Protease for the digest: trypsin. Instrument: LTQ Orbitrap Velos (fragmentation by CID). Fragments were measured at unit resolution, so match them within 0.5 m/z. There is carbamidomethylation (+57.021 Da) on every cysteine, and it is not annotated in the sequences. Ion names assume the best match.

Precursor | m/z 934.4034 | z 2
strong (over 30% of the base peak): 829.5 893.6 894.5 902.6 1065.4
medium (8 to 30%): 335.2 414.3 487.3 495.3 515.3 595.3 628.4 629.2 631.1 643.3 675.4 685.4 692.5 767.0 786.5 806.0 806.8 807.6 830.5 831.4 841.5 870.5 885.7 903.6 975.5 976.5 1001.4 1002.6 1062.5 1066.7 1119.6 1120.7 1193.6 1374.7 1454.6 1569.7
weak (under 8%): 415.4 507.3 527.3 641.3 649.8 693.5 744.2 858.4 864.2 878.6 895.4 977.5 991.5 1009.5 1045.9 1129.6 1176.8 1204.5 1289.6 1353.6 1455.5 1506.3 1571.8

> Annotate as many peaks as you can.
335.2 y2 +CR | 595.3 y4 +LM(+15.99) | 692.5 y5 +P | 893.6 y8 +SGG | 1065.4 y10 +GD | 1193.6 y11 +Q | 1353.6 y12 +C | 1454.6 y13 +T | 1569.7 y14 +D | 414.3 b4 | 515.3 b5 +T | 675.4 b6 +C | 975.5 b9 +QGD | 1062.5 b10 +S | 1119.6 b11 +G | 991.5 y9-NH3 | 786.5 b7-NH3 | 487.3 a5 | 1120.7 b11 isotope | 1455.5 y13 isotope

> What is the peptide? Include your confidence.
GKIDTCQGDSGGPLM(+15.99)CR, fairly high